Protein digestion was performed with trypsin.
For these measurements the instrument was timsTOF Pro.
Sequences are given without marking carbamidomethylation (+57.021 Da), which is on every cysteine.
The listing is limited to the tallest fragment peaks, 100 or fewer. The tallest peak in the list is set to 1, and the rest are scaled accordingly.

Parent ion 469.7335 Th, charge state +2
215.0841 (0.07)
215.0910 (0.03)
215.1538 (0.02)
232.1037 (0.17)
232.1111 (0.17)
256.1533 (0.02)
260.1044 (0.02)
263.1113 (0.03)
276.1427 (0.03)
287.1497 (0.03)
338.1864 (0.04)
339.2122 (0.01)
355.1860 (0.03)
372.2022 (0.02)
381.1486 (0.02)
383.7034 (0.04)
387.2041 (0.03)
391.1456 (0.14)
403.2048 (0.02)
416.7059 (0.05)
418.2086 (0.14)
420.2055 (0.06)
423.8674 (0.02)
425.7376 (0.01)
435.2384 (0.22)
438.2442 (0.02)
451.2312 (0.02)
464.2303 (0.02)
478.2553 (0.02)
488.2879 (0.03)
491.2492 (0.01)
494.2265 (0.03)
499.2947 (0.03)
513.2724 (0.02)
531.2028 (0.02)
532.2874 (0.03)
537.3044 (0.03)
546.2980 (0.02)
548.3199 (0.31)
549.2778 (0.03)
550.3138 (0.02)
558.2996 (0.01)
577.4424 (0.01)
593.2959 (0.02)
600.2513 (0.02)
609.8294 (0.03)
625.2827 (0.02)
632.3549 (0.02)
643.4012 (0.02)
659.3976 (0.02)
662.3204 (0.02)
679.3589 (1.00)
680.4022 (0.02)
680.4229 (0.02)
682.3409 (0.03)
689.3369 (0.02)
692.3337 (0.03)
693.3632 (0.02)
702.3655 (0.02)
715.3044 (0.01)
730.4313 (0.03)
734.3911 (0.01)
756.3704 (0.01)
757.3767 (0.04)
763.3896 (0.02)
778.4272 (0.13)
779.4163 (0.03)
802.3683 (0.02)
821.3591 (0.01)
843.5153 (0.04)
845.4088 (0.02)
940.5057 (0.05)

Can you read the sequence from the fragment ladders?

Precursor: m/z 469.7335; charge: 2+; neutral mass: 937.452 Da.

y ladder, starting at 19.018 for water plus a proton, read from the C-terminus:
y2 338.1864: +319.1686 = tentatively R + Y, order unknown
y3 435.2384: +97.0520 = P
y4 548.3199: +113.0815 = L/I
y5 679.3589: +131.0390 = M
y6 778.4272: +99.0683 = V
The last y ion falls 160.03 short of MH+, which corresponds to C(+57.02)

Series: b; read from: N-terminus; start: a proton (1.007):
b2 260.1044: +259.0971 = tentatively C(+57.02) + V, or M + Q, order unknown
b3 391.1456: +131.0412 = M

From these steps alone: CVMLP{319.1686}. L stands for leucine or isoleucine, which have the same mass.

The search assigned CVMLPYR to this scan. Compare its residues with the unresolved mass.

319.1686 = YR (calculated 319.164)
Whole peptide: calculated 937.451 Da, measured 937.452.

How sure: secure, 99%
What each peak is:
y5 679.3589
y4 548.3199
y3 435.2384
a2 232.1111
y3-NH3 418.2086
b3 391.1456
y6 778.4272
y2 338.1864
b2 260.1044